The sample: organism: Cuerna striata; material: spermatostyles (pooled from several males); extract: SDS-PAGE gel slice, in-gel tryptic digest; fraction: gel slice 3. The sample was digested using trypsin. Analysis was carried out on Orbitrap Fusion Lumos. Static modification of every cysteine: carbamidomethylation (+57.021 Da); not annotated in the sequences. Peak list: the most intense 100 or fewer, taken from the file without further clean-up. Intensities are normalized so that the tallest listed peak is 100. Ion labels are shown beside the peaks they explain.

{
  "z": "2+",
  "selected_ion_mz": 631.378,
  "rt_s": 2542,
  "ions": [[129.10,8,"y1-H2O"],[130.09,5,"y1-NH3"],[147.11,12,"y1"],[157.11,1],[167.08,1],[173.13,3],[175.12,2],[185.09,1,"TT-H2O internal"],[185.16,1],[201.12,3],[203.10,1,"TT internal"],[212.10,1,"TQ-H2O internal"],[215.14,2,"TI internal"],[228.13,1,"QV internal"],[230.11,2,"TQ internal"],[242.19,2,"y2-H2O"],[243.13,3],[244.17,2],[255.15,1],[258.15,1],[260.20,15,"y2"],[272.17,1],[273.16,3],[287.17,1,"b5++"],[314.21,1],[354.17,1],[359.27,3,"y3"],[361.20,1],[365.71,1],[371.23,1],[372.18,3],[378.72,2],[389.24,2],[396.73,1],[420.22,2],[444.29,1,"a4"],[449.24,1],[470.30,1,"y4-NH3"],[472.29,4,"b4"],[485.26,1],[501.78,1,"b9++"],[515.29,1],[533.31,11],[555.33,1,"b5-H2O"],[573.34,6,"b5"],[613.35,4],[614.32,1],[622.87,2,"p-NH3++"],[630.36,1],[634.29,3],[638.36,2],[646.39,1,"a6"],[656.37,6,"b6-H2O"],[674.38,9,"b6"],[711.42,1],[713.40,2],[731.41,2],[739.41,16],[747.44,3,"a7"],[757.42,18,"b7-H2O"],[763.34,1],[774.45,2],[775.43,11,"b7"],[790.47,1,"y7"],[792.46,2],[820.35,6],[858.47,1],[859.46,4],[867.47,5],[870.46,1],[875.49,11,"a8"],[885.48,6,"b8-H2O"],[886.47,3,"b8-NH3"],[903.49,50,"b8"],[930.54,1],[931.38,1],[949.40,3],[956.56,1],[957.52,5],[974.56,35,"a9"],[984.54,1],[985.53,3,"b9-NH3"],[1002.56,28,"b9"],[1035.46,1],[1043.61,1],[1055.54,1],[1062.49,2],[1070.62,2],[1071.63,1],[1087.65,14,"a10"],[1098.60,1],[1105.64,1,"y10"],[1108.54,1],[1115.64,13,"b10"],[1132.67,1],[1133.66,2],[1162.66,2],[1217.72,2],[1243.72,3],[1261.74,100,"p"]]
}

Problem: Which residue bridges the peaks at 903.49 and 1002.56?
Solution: The separation is 99.07, consistent with valine (V) at residue mass 99.07.

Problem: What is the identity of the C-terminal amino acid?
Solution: K, that is, lysine.

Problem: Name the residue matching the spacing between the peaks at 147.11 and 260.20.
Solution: The interval measures 113.09 and matches leucine or isoleucine (L/I), residue mass 113.08.

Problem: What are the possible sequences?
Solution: RTTITTTQVLK (99%)

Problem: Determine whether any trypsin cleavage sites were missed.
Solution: It contains 1, located after R1.

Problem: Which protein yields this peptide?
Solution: Uncharacterized protein (g.39664, A0A1B6ENN4, Cuerna arida), residues 65 to 75 (shared; other genes: 1).

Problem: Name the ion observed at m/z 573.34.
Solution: m/z 573.34 corresponds to b5, i.e. the first 5 residues (RTTIT), charge 1+.